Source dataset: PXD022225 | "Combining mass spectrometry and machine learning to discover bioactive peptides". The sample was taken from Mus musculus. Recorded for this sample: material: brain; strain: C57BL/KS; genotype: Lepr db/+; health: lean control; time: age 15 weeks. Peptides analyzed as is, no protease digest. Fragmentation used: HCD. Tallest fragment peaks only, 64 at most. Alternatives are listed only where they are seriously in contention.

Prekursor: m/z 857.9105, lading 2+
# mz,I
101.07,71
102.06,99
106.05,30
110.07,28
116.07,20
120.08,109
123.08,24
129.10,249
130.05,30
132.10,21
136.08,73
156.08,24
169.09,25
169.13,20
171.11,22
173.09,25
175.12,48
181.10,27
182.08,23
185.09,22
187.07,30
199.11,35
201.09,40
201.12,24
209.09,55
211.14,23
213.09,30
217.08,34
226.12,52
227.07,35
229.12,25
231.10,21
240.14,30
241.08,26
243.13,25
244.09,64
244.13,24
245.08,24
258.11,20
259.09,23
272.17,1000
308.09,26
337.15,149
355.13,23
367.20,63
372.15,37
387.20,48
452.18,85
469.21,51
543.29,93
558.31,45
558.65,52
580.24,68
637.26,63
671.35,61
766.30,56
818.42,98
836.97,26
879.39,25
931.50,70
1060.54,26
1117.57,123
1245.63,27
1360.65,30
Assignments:
* 175.12 = y1 +R
* 272.17 = y2 +P
* 387.20 = y3 +D
* 543.29 = y5 +GV
* 671.35 = y6 +Q
* 818.42 = y7 +F
* 931.50 = y8 +L
* 1060.54 = y9 +E
* 1117.57 = y10 +G
* 1245.63 = y11 +Q
* 1360.65 = y12 +D
* 209.09 = b2-H2O
* 337.15 = b3-H2O
* 452.18 = b4-H2O
* 580.24 = b5-H2O
* 637.26 = b6-H2O
* 766.30 = b7-H2O
* 879.39 = b8-H2O
* 102.06 = a1
* 199.11 = a2
* 185.09 = int(DP-CO)
* 187.07 = int(GE)
* 213.09 = int(DP)
* 226.12 = int(PQ)
* 243.13 = int(EL)
* 244.09 = int(QD)
* 372.15 = int(QDQ)
* 469.21 = int(PQDQ)
* 101.07 = immonium Q
* 120.08 = immonium F
Possible sequences:
* EPQDQGELFQGVDPR, high
Modified residues: none | Formula: C73H111N21O27 | Monoisotopic mass: 1713.7958 Da | Mass error: +6.2 ppm | Bonds covered: 11 of 14